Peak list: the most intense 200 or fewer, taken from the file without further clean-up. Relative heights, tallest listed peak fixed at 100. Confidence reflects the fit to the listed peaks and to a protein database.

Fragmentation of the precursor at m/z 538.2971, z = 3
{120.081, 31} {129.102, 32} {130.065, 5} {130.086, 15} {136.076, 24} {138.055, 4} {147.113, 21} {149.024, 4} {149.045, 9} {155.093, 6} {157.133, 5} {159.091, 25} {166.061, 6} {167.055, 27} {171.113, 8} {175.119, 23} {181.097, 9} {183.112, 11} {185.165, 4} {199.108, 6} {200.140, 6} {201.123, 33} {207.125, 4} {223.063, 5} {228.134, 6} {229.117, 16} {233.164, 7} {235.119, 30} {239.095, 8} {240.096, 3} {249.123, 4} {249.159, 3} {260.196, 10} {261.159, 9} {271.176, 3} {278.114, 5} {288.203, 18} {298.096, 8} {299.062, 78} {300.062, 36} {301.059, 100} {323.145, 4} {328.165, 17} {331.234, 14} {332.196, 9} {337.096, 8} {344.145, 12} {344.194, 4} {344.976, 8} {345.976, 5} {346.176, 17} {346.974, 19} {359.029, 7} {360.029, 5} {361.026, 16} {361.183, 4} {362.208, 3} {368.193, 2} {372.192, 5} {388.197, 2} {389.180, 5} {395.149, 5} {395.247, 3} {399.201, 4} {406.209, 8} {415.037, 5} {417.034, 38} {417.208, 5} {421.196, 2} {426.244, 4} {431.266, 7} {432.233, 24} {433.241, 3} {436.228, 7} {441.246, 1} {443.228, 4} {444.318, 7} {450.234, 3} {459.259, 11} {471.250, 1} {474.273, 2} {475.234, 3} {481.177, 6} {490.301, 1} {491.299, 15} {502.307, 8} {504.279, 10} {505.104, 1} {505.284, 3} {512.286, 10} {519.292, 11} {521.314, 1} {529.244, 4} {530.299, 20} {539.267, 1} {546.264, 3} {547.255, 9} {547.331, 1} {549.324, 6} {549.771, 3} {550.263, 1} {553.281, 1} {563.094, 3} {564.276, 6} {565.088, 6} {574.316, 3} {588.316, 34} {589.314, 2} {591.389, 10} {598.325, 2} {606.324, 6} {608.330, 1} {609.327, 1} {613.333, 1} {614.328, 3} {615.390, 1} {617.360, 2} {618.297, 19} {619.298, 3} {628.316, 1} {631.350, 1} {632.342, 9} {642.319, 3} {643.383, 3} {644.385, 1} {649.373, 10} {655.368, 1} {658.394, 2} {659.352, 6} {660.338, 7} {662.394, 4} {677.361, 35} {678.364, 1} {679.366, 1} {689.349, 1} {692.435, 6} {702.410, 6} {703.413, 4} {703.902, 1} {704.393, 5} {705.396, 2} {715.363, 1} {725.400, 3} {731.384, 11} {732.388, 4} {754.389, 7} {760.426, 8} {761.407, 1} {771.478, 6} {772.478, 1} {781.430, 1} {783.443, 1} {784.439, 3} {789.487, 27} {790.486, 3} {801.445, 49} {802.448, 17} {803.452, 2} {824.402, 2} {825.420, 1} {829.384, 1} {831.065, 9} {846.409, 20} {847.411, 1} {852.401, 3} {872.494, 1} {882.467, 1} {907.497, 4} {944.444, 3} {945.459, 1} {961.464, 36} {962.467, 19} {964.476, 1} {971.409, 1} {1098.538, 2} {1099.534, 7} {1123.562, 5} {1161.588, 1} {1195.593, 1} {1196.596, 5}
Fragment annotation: 147.11 y1+, 260.20 y2+, 331.23 y3+, 444.32 y4+, 591.39 y5+, 692.44 y6+, 789.49 y7+, 395.25 y7++, 504.28 y9++, 441.25 y12+++, 406.21 b3+, 519.29 b4+, 606.32 b5+, 677.36 b6+, 824.40 b7+, 129.10 y1-H2O+, 130.09 y1-NH3+, 771.48 y7-H2O+, 388.20 b3-H2O+, 389.18 b3-NH3+, 588.32 b5-H2O+, 659.35 b6-H2O+, 660.34 b6-NH3+, 491.30 a4+, 328.17 internal PTF-H2O, 332.20 internal FIA, 344.19 internal TFI-H2O, 346.18 internal PTF, 362.21 internal TFI, 433.24 internal TFIA, 459.26 internal PTFI, 530.30 internal PTFIA, 643.38 internal PTFIAI, 120.08 imm(F), 136.08 imm(Y), 589.31 b5-H2O+ isotope, 644.39 internal PTFIAI isotope, 678.36 b6+ isotope, 679.37 b6+ 2nd isotope, 772.48 y7-H2O+ isotope, 790.49 y7+ isotope
Suggested sequence: KYNISAM[Oxidation]PTFIAIK, 99%
Molecular formula: C75H121N17O20S | Bond coverage: 12 of 13 | Protein's organism: Schistosoma mansoni
Likely interfering peptide: VEWPHC[Carbamidomethyl]PSISEIR (3+, m/z 537.26): 175.12 y1+, 229.12 b2+, 288.20 y2+, 617.36 y5+, 704.39 y6+, 801.45 y7+, 1098.54 y9+, 1195.59 y10+

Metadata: Taxon: Schistosoma mansoni. Sample details: material: male head; time: adult, 45 days after mouse infection; sex: male. Digestion of the proteins employed trypsin.